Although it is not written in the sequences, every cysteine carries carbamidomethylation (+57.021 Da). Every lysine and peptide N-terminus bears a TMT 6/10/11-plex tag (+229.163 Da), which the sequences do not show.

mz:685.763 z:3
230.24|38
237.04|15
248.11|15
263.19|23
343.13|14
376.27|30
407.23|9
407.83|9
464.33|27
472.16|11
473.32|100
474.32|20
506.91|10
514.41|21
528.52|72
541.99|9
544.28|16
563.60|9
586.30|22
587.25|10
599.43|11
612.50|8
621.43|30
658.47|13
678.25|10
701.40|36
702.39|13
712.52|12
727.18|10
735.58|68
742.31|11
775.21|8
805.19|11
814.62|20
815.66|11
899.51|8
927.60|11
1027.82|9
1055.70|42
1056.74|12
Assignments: y2 = 473.32, b7++ = 528.52, b10++ = 735.58, b7 = 1055.70, y4 or b4 = 701.40, y1 = 376.27, b8++ or y8++ = 621.43, b6++ = 464.33, y3 = 586.30, y5 or b5 = 814.62, y2 iso1 = 474.32, b7 iso1 = 1056.74, b6 = 927.60, y3 iso1 = 587.25, y9++ or b9++ = 678.25, b5++ or y5++ = 407.83, b8-H2O++ or y8-H2O++ = 612.50
Top candidate: RITTLLQWLDLPK
Est. probability: 99%
Matched intensity: 63% | Backbone bonds with an ion: 5 of 12 | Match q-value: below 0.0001 | Protein's organism: Mus musculus | Measured neutral mass: 2054.267 Da

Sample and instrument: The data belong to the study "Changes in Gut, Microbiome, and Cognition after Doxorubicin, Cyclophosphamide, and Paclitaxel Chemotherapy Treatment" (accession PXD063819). Source organism: Mus musculus. Protease used: trypsin. For these measurements the instrument was Orbitrap Eclipse. Low-resolution MS/MS; allow 0.5 m/z on fragment masses.